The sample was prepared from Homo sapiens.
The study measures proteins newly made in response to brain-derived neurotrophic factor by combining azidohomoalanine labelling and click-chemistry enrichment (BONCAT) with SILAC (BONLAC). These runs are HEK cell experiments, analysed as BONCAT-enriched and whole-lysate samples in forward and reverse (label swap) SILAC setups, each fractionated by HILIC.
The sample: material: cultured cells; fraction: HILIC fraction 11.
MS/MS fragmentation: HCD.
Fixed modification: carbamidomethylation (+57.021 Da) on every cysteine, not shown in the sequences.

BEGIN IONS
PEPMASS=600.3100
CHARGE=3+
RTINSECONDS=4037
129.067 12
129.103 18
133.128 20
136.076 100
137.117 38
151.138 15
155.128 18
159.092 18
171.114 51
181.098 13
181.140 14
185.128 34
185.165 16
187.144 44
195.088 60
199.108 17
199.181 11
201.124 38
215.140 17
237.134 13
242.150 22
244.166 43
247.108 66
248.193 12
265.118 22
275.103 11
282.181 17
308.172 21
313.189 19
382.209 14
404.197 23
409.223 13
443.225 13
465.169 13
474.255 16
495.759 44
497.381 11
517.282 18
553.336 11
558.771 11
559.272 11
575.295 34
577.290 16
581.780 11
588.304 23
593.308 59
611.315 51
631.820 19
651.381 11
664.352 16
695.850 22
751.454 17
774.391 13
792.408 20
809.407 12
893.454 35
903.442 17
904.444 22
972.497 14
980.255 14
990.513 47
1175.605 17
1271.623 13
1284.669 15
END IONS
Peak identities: y2 at 244.166; y3 at 404.197; y4 at 517.282; y5 at 664.352; y6 at 792.408; y7 at 893.454; y8 at 990.513; y8^2 at 495.759; y12^2 at 695.850; b2 at 195.088; b3 at 308.172; b4 at 409.223; b6 at 611.315; b8 at 809.407; y1-18 at 129.103; y8-18 at 972.497; b6-18 at 593.308
First choice: GHITTTPTPTQFLCPK
How sure: 0.99
Not ruled out: none
Modified residues: only the fixed ones; Calculated monoisotopic mass: 1797.9084 Da; Mass error: -0.1 ppm; Explained intensity: 34%; Backbone bonds with an ion: 11 of 15; Source protein: Transcription factor Jun (JUN, P05412); Protein positions: 86-101; Organism: Homo sapiens; Precursor neutral mass: 1797.908 Da; Stretches of unproven order: G1-H2, P7-T8, P15-K16